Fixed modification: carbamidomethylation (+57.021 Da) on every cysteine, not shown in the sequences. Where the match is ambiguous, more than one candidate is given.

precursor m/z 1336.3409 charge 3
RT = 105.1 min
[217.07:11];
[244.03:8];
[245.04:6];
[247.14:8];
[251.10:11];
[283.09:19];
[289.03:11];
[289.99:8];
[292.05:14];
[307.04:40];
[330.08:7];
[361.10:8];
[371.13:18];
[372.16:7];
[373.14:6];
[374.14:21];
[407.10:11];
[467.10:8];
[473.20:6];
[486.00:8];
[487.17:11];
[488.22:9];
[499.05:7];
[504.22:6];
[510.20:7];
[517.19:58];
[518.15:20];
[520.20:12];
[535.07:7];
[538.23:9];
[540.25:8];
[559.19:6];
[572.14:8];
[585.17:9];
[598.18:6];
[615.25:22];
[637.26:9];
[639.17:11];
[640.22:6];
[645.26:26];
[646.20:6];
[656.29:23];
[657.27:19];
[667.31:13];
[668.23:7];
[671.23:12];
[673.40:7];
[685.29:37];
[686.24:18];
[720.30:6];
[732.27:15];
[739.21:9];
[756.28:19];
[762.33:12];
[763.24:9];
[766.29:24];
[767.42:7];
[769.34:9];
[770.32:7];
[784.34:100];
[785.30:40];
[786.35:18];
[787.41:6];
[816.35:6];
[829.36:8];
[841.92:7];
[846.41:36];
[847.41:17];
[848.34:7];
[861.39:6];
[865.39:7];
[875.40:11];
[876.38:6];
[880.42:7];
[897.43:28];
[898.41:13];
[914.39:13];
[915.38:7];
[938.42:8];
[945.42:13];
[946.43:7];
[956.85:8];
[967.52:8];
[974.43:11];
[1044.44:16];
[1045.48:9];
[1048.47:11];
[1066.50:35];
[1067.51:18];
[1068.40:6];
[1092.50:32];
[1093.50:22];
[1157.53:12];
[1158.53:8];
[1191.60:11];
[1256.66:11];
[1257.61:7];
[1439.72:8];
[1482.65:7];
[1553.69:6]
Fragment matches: 307.04: y2, 517.19: y4, 645.26: y5, 732.27: y6, 846.41: y7, 945.42: y8, 473.20: y8 2+, 1092.50: y9, 1191.60: y10, 1482.65: y12, 251.10: b2, 467.10: b4, 538.23: b5, 685.29: b6, 784.34: b7, 938.42: b9, 1066.50: b10, 656.29: b12 2+, 1439.72: b13, 720.30: b13 2+, 914.39: b16 2+, 289.03: y2-H2O, 829.36: y7-NH3, 520.20: b5-H2O, 667.31: b6-H2O, 766.29: b7-H2O, 1048.47: b10-H2O, 510.20: a5, 518.15: y4 iso1, 646.20: y5 iso1, 668.23: b6-H2O iso1, 686.24: b6 iso1, 767.42: b7-H2O iso1, 785.30: b7 iso1, 847.41: y7 iso1, 946.43: y8 iso1, 1067.51: b10 iso1, 1093.50: y9 iso1
Interpretation: LHTDAFVPGQPFELQFLVLENEYQVFVNSKPICQ
Probability: 0.99
Other possibilities: -
Mods: only the fixed ones
Formula: C186H276N44O53S
Calculated monoisotopic mass: 4005.9975 Da
Error: +0.8 ppm
Share of listed intensity explained: 55%
Cleavages seen: 19 of 33
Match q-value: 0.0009
Neutral mass: 4006.001 Da
Order not shown by the fragments: L1-H2, T3-D4, P8-G9, P11-F12, L14-F16, L17-E22, Y23-Q24, P31-I32, C33-Q34

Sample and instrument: Cleavage enzyme: trypsin. MS2 fragmentation method: HCD. Fragments were measured at unit resolution, so match them within 0.5 m/z.